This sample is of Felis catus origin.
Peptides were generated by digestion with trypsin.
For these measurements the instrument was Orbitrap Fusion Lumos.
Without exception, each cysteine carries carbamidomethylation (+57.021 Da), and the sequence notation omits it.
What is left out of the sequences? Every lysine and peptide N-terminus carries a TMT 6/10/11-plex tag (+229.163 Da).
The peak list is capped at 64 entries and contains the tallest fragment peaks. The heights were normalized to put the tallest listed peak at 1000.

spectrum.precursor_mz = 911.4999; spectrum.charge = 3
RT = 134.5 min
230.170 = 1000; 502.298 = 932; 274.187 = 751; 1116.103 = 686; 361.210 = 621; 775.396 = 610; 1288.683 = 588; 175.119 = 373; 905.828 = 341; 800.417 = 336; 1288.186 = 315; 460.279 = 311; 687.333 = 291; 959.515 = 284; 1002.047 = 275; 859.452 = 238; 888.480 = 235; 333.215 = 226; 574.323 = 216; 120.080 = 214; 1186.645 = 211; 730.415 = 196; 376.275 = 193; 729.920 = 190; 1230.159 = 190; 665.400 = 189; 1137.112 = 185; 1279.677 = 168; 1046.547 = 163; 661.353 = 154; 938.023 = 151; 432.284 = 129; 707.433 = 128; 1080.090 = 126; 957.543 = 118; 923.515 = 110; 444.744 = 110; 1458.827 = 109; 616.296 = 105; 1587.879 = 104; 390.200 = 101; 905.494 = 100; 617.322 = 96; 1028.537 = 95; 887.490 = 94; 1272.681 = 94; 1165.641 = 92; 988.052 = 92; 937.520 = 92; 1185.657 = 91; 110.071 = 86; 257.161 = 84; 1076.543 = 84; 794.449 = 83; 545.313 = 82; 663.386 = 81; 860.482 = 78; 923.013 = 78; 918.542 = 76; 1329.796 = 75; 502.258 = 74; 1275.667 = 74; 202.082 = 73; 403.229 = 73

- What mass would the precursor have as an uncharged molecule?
  2731.478 Da, where the mass equals 3 times (m/z − 1.00728).

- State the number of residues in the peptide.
  Number of residues: 20.

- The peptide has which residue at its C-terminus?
  Arginine, written R.

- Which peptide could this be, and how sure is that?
  1. MVNSNLASVEELKEIDVEVR - 99%

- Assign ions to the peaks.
  175.12,y1
202.08,NS internal
230.17,intact tag
257.16,y2-NH3
274.19,y2
333.22,a1
361.21,b1
403.23,y3
432.28,a2
460.28,b2
502.30,y4
574.32,b3
617.32,y5
661.35,b4
665.40,y9^2
729.92,y10^2
730.42,y6
775.40,b5
794.45,y11^2
859.45,y7
860.48,a6
887.49,y13^2
888.48,b6
905.49,precursor-H2O^3
905.83,precursor-NH3^3
923.01,y14^2
923.52,y14^2 iso1
937.52,b13^2
938.02,b13^2 iso1
959.52,b7
1002.05,b14^2
1028.54,b8-H2O
1046.55,b8
1080.09,y17^2
1116.10,b16^2
1137.11,y18^2
1165.64,b17^2
1186.65,y19^2
1230.16,b18^2
1329.80,y9
1458.83,y10
1587.88,y11

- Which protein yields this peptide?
  Pyruvate dehydrogenase E1 component subunit alpha (PDHA1, A0ABI7VXN4), residues 331 to 350.

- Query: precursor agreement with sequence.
  Theory gives m/z 911.5017; the error is then -1.9 ppm.

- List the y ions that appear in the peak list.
  y1, y2, y3, y4, y5, y6, y7, y9, y10, y11, y13, y14, y17, y18 and y19.

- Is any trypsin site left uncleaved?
  missed=1; after K13.